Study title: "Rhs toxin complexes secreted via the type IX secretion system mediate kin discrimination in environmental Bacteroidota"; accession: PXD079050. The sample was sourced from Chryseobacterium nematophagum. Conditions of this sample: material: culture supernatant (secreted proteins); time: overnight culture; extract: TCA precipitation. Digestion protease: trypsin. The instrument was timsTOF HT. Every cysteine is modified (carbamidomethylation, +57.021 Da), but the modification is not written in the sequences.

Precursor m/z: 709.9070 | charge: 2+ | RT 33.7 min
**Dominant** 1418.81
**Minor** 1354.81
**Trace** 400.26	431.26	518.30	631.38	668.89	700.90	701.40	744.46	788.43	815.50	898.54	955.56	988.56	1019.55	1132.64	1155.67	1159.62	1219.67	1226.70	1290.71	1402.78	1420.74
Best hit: KASLGM[+15.9949]AILSNGLK
Certainty: high, 99%
Mods: oxidation on M6 | Formula: C61H111N17O19S | Calculated monoisotopic mass: 1417.7963 Da | Error: +2.2 ppm | Matched intensity: 78% | Source protein: Uncharacterized protein (D1632_05550, A0A3M7LFU7) | Species: Chryseobacterium nematophagum | Observed mass: 1417.799 Da | Residues whose order the peaks leave open: G5-M6, N11-G12, L13-K14
Interpreted peaks: b(4)+ 400.26, y(4)+ 431.26, y(5)+ 518.30, y(6)+ 631.38, prec-H2O++ 700.90, prec-NH3++ 701.40, y(7)+ 744.46, b(8)+ 788.43, y(8)+ 815.50, y(9)-CH4SO+ 898.54, y(10)-CH4SO+ 955.56, b(10)+ 988.56, y(10)+ 1019.55, y(11)+ 1132.64, y(12)-CH4SO+ 1155.67, b(12)+ 1159.62, y(12)+ 1219.67, y(13)+ 1290.71, prec+ 1418.81